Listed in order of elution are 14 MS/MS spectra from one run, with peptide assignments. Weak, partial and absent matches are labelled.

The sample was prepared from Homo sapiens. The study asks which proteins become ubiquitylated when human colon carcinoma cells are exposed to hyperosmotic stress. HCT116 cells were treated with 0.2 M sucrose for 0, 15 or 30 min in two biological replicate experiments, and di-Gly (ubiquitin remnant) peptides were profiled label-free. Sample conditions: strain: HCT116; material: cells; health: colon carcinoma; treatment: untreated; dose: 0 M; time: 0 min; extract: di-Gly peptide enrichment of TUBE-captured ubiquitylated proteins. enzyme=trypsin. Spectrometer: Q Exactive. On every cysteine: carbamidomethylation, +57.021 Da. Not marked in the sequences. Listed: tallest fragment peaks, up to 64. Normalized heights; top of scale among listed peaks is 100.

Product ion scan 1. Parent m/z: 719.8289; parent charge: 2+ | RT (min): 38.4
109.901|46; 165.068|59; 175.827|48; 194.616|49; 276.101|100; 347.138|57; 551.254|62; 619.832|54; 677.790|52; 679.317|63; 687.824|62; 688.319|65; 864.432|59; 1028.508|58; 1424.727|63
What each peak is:
551.25 → y5
864.43 → y7
276.10 → b2
347.14 → b3
Call: M[+15.9949]QANNAK[+114.0429]AM[+15.9949]SAR [fairly high]

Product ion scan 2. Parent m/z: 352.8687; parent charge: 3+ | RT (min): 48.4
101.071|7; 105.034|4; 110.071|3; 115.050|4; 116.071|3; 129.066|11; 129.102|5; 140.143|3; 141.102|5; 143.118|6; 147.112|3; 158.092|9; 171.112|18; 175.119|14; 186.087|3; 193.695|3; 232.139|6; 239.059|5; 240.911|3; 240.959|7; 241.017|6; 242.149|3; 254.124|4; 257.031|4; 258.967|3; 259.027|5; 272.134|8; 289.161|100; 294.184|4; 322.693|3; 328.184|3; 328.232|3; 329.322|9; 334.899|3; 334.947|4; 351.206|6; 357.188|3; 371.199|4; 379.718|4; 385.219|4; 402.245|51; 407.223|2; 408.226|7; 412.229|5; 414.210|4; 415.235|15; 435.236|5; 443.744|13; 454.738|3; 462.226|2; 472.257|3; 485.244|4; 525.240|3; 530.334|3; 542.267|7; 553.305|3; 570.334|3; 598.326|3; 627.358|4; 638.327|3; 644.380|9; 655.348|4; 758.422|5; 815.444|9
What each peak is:
175.12 → y1
232.14 → y2
289.16 → y3
402.25 → y4
644.38 → y5
322.69 → y5^2
758.42 → y6
379.72 → y6^2
815.44 → y7
408.23 → y7^2
443.74 → y8^2
472.26 → y9^2
171.11 → b2
242.15 → b3
655.35 → b6
328.18 → b6^2
158.09 → y1-NH3
272.13 → y3-NH3
385.22 → y4-NH3
627.36 → y5-NH3
371.20 → y6-NH3^2
435.24 → y8-NH3^2
638.33 → b6-NH3
143.12 → a2
101.07 → GA-CO internal
115.05 → GG internal
129.07 → GA internal
186.09 → GAG internal
357.19 → NK[+114.0429] internal
414.21 → GNK[+114.0429] internal
485.24 → AGNK[+114.0429] internal
Call: LGAGNK[+114.0429]IGGR [high]

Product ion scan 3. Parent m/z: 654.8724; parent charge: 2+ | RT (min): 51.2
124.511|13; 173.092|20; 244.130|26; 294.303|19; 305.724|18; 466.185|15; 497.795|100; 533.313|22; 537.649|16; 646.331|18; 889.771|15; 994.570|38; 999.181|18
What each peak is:
497.80 → y9^2
533.31 → y10^2
173.09 → b2
244.13 → b3
Call: TAAAPK[+114.0429]AGPGVVR [fairly high]

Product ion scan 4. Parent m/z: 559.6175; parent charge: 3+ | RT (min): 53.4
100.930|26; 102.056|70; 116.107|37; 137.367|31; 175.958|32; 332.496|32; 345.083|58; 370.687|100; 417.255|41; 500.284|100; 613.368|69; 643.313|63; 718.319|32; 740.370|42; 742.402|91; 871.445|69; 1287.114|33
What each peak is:
417.26 → y2
500.28 → b4
613.37 → b5
742.40 → b6
871.45 → b7
102.06 → E immonium
Call: TRLELEENQM[+15.9949]K[+114.0429]R [fairly high]

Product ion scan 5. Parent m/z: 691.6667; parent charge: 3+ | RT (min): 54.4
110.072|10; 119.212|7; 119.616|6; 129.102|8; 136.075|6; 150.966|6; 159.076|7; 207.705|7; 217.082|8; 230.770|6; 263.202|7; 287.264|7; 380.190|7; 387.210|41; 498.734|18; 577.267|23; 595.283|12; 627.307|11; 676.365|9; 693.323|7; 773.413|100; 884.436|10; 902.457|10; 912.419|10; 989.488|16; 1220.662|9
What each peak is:
676.37 → y5
773.41 → y6
387.21 → y6^2
902.46 → y7
989.49 → y8
380.19 → b3
595.28 → b5
912.42 → b8
129.10 → y1-H2O
577.27 → b5-H2O
159.08 → GT internal
217.08 → SE internal
627.31 → PSEK[+114.0429]A internal
110.07 → H immonium
136.08 → Y immonium
Call: ELHNTPYGTASEPSEK[+114.0429]AK [fairly high]

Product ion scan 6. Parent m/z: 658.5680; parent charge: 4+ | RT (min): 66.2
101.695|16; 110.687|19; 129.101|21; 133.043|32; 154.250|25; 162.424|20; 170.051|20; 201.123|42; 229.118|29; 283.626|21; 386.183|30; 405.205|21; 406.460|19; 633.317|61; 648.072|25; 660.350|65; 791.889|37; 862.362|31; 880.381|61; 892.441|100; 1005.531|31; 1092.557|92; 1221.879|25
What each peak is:
405.21 → y3
892.44 → y7
1005.53 → y8
1092.56 → y9
633.32 → b7
880.38 → b9
862.36 → b9-H2O
201.12 → IS internal
229.12 → DI internal
133.04 → C(cam) immonium
Call: KGSSSSVCSVASSSDISLGSTK[+114.0429]TER [fairly high]

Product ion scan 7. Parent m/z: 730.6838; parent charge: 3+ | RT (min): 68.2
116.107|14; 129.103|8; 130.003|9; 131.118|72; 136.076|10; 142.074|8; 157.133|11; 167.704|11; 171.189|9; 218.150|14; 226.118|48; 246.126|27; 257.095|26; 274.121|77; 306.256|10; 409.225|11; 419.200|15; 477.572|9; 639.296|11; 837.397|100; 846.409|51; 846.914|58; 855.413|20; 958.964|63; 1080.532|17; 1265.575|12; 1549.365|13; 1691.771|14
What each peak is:
218.15 → y2
639.30 → y5
837.40 → y7
419.20 → y7^2
1265.58 → y11
846.41 → y14^2
958.96 → y16^2
274.12 → b2
129.10 → y1-H2O
246.13 → a2
226.12 → PQ internal
136.08 → Y immonium
846.91 → y14^2 M+1
Call: LCPQPSK[+114.0429]GEELPTYEEAK [fairly high]

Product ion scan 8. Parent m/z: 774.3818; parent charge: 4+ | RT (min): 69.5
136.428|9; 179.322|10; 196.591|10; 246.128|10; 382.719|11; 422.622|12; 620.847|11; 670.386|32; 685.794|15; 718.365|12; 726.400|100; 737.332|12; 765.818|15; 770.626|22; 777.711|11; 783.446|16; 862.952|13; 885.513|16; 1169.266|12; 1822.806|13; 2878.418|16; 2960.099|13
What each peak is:
670.39 → y6
885.51 → y8
620.85 → y11^2
726.40 → y13^2
862.95 → y15^2
685.79 → b11^2
765.82 → b12^2
737.33 → b18^3
Call: SPSTHK[+114.0429]DLM[+15.9949]ENCIPNNQLSKPDALVR [low]

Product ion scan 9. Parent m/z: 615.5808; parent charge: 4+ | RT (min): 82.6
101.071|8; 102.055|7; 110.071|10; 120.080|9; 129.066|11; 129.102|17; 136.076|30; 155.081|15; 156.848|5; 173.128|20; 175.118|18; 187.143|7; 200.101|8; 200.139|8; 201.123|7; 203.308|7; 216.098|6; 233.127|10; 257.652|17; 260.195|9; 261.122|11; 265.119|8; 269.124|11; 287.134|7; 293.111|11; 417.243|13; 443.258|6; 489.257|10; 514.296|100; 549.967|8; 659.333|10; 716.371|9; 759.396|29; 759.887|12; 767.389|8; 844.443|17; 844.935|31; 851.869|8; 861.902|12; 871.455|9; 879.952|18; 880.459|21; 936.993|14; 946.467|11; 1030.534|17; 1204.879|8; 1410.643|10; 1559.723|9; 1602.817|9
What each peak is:
260.20 → y2
946.47 → y8
659.33 → y10^2
759.40 → y12^2
844.44 → y14^2
879.95 → y15^2
1030.53 → y18^2
129.07 → b2
200.10 → b3
287.13 → b4
129.10 → y1-H2O
871.46 → y7-H2O
269.12 → b4-H2O
101.07 → a2
216.10 → GAS internal
443.26 → SLK[+114.0429] internal
102.06 → E immonium
880.46 → y15^2 M+1
Call: AGASISTLAGLSLK[+114.0429]EGEDQKEIK [medium] or AGASISTLAGLSLKEGEDQK[+114.0429]EIK [very low]
The site of the modification is ambiguous.

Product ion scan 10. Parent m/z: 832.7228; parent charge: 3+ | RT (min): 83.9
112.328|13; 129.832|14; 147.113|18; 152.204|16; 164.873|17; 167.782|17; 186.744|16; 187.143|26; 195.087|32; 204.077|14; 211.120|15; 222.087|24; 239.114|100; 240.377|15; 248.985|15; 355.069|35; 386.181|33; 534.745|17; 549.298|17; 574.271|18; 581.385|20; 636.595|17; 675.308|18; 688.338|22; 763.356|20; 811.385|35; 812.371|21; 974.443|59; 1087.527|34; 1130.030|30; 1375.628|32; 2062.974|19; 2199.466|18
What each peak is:
147.11 → y1
811.39 → y7
974.44 → y8
1087.53 → y9
239.11 → b2
386.18 → b3
211.12 → a2
Call: THFGGGK[+114.0429]TTGFGM[+15.9949]IYDSLDYAK [fairly high]

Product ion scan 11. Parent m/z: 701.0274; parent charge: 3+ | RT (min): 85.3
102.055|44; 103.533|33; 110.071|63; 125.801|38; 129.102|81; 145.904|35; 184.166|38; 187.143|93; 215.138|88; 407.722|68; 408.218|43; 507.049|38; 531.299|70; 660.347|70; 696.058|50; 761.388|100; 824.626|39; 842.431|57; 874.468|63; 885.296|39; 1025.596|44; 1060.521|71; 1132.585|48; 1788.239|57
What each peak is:
531.30 → y4
660.35 → y5
761.39 → y6
874.47 → y7
842.43 → b7
102.06 → E immonium
Call: TGK[+114.0429]VDNIQAGELTEGIWR [fairly high]

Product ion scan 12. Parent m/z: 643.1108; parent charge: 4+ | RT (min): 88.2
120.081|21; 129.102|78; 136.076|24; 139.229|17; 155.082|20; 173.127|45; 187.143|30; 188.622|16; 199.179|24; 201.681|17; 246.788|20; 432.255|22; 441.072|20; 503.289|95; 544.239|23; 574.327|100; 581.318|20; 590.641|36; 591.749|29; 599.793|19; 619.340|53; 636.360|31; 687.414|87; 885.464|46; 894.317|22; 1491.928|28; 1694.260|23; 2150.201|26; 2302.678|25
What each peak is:
432.26 → y4
503.29 → y5
574.33 → y6
687.41 → y7
885.46 → b16^2
590.64 → b16^3
173.13 → a2
155.08 → PG internal
Call: SLKSDM[+15.9949]M[+15.9949]SHLVKIPGIIIAASAVR [low]

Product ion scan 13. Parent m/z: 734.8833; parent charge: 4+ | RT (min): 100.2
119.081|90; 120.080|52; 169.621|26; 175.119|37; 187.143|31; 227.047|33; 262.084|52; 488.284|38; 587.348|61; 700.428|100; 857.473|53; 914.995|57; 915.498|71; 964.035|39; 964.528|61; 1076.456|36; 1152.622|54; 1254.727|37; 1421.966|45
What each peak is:
175.12 → y1
488.28 → y4
587.35 → y5
700.43 → y6
857.47 → y15^2
964.04 → y17^2
262.08 → b2
120.08 → F immonium
964.53 → y17^2 M+1
Call: TCTTVAFTQVNSEDKGALAK[+114.0429]LVEAIR [medium] or TCTTVAFTQVNSEDK[+114.0429]GALAKLVEAIR [very low]
The site of the modification is ambiguous.

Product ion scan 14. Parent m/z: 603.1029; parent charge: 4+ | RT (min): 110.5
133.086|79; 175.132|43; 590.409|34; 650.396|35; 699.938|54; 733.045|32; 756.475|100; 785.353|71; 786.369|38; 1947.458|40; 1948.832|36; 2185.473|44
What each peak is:
650.40 → y11^2
699.94 → y12^2
756.48 → y13^2
785.35 → b7
Call: THM[+15.9949]LTNAILVQQIIKNITTLK [low]